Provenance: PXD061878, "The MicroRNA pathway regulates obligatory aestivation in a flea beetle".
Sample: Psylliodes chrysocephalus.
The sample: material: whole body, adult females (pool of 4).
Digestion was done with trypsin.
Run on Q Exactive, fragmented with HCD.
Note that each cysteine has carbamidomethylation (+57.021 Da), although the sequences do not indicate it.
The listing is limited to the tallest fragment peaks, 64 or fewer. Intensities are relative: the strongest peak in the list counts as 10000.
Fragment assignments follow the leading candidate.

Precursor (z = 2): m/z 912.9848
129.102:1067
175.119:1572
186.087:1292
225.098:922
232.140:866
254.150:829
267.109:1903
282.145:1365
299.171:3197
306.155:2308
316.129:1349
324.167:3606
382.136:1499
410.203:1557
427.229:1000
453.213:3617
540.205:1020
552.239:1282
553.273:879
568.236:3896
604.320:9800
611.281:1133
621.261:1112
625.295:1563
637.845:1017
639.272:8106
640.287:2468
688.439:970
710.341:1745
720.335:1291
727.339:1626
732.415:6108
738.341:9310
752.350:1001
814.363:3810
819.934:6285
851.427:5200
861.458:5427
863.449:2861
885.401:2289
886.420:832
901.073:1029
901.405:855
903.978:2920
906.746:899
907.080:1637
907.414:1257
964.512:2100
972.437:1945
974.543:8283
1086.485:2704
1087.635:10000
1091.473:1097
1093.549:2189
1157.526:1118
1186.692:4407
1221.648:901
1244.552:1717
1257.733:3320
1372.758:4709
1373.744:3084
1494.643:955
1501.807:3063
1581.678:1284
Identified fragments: {"175.119": "y1 +R", "232.140": "y2 +G", "604.320": "y5 +PQF", "732.415": "y6 +K", "861.458": "y7 +E", "974.543": "y8 +L", "1087.635": "y9 +I", "1186.692": "y10 +V", "1257.733": "y11 +A", "1372.758": "y12 +D", "1501.807": "y13 +E", "819.934": "y14(2+) +H", "863.449": "y15(2+) +S", "324.167": "b3 +VSH", "453.213": "b4 +E", "568.236": "b5 +D", "639.272": "b6 +A", "738.341": "b7 +V", "851.427": "b8 +I", "964.512": "b9 +L", "1093.549": "b10 +E", "1221.648": "b11 +K", "306.155": "b3-H2O", "621.261": "b6-H2O", "720.335": "b7-H2O", "611.281": "a6", "903.978": "precursor-H2O(2+)", "225.098": "internal SH", "267.109": "internal HE", "382.136": "internal HED"}
Matches:
- VSHEDAVILEKPQFGR 0.99
Modifications: none; Molecular formula: C81H129N23O25; Calculated mass: 1823.9530 Da; Error: +1.1 ppm; Intensity explained: 70%; Cleavages seen: 13 of 15; Taxon: Psylliodes chrysocephalus; Observed mass: 1823.955 Da; Stretches of unproven order: P12-F14